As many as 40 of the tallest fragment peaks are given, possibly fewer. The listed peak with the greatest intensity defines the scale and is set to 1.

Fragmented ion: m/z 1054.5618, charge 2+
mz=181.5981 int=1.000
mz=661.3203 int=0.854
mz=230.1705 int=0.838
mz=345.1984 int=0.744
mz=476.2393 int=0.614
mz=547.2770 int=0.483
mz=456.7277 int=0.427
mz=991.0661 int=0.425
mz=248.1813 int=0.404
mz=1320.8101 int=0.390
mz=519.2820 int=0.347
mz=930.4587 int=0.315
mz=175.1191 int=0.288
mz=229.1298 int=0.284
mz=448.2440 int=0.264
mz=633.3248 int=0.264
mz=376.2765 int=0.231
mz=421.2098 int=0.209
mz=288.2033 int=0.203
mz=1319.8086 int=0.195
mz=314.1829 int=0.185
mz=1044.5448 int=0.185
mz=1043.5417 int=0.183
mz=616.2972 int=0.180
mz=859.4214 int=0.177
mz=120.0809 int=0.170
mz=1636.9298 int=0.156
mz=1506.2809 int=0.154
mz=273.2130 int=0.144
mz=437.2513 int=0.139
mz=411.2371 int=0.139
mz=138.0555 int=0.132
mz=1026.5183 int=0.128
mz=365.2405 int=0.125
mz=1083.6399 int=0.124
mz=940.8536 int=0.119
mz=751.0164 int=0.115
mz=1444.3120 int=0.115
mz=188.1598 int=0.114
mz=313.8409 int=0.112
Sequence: [TMT6plex]-DMANPTALLLSAVM[Oxidation]M[Oxidation]LR
Confidence in the match: near certain, 99%
Mods: a TMT 6/10/11-plex tag on the N-terminus, oxidation on M14 and oxidation on M15 | Theoretical neutral mass: 2107.1042 Da | Explained intensity: 50% | Cleavages seen: 9 of 16 | From protein: Isocitrate dehydrogenase [NAD] subunit alpha, mitochondrial (Idh3a, Q99NA5) | Location: 300-316 | Protein's organism: Rattus norvegicus
Identified fragments: 175.1191 [y1] | 230.1705 [cleaved tag] | 288.2033 [y2] | 345.1984 [b1] | 448.2440 [a2] | 476.2393 [b2] | 519.2820 [a3] | 547.2770 [b3] | 633.3248 [a4] | 661.3203 [b4] | 859.4214 [b6] | 930.4587 [b7] | 1026.5183 [b8-17] | 1043.5417 [b8] | 1044.5448 [b8 iso1]

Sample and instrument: Origin (species): Rattus norvegicus. Proteins were subjected to digestion with trypsin. Run on Orbitrap Fusion, fragmented with HCD.